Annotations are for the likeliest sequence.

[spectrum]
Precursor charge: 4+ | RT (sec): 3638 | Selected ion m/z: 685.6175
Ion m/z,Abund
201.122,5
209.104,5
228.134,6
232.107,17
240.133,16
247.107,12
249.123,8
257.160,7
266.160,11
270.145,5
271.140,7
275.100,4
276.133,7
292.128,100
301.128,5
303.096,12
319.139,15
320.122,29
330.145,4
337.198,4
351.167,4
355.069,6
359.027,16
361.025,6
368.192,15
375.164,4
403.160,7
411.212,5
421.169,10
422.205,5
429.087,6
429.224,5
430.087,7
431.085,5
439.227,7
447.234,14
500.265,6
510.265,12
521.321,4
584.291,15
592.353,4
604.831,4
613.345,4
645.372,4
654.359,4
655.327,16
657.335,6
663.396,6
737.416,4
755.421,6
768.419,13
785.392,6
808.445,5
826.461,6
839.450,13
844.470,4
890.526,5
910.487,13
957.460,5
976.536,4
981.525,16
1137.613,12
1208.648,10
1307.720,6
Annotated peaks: {"y2": 319.139, "y3": 447.234, "y4": 584.291, "y5": 655.327, "y6": 768.419, "y7": 839.450, "y8": 910.487, "y9": 981.525, "y11": 1137.613, "y12": 1208.648, "y12^2": 604.831, "y13": 1307.720, "y13^2": 654.359, "y19^2": 976.536, "b2": 320.122, "b3": 421.169, "y2-H2O": 301.128, "y3-H2O": 429.224, "b3-H2O": 403.160, "a2": 292.128, "internal-AH": 209.104, "internal-VAG": 228.134, "internal-PAA": 240.133, "internal-FT": 249.123, "internal-QK": 257.160, "internal-HK": 266.160, "internal-TPA": 270.145, "internal-AAQ": 271.140, "internal-FQ": 276.133, "internal-AHK": 337.198, "internal-PAAQ": 368.192, "internal-PAAQA": 439.227, "internal-PAAQAA": 510.265}
Call: (cam)-DFTPAAQAAFQKVVAGVAAALAHKYH - 75%; or another sequence or form - 25%
Measured neutral mass: 2738.441 Da

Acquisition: Proteolysis was carried out with trypsin. Tandem mass spectra were obtained by HCD.